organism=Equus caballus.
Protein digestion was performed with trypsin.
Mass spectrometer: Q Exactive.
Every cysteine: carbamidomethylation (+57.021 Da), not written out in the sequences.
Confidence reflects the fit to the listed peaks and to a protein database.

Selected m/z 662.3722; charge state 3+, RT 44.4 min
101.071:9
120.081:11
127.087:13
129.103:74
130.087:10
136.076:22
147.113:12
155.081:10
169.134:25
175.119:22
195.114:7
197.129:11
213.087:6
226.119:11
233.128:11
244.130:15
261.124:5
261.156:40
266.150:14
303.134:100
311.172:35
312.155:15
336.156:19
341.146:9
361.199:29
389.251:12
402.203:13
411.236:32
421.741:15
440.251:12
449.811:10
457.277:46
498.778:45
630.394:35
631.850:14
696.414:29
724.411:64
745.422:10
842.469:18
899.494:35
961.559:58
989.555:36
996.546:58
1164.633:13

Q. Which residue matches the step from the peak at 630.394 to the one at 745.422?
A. The interval measures 115.028 and matches aspartate (D), residue mass 115.027.

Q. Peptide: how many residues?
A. 19 residues in total.

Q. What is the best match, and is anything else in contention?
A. {"LQSRPAAPPAPGPDQLTLR": "99%"}

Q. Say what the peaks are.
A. 101.071 -> imm Q, 127.087 -> internal-PG-CO, 155.081 -> internal-PG, 175.119 -> y1, 195.114 -> internal-PP, 213.087 -> internal-PD, 226.119 -> internal-APG, 266.150 -> internal-APP, 311.172 -> b3-H2O, 312.155 -> b3-NH3, 341.146 -> internal-PDQ, 389.251 -> y3, 411.236 -> b8++, 421.741 -> y7++, 498.778 -> y9++, 630.394 -> y5, 696.414 -> a7, 724.411 -> b7, 745.422 -> y6, 842.469 -> y7, 899.494 -> y8, 961.559 -> a10, 989.555 -> b10, 996.546 -> y9, 1164.633 -> y11

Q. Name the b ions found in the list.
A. b7, b8 and b10.